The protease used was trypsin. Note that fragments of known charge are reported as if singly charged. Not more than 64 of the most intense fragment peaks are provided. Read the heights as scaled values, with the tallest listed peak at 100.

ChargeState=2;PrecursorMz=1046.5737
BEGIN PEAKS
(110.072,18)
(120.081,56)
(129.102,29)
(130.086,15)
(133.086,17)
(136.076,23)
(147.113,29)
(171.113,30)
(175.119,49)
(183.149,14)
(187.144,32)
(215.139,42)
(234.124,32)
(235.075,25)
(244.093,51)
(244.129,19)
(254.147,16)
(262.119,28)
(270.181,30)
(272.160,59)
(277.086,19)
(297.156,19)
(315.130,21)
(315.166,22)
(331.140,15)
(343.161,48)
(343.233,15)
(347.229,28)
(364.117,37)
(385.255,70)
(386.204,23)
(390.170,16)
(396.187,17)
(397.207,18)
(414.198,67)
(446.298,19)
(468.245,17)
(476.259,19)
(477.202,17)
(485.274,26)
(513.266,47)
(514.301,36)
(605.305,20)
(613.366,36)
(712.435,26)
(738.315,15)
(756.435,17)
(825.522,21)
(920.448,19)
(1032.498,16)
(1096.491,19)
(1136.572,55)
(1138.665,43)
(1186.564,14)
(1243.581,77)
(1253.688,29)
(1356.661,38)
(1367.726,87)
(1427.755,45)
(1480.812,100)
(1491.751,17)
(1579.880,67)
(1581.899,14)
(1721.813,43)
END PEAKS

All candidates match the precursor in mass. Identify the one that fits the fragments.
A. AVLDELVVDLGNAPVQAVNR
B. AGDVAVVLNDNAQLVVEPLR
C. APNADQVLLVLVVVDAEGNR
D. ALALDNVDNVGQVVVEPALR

B, peptide AGDVAVVLNDNAQLVVEPLR.

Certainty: firm, 99%
Explained peaks: 175.119 is y1, 244.093 is b3, 270.181 is int. VAV, 315.166 is a4, 343.161 is b4, 385.255 is y3, 386.204 is a5, 396.187 is b5-H2O, 414.198 is b5, 485.274 is a6, 513.266 is b6, 514.301 is y4, 613.366 is y5, 712.435 is y6, 825.522 is y7, 1138.665 is y10, 1253.688 is y11, 1367.726 is y12, 1480.812 is y13, 1579.880 is y14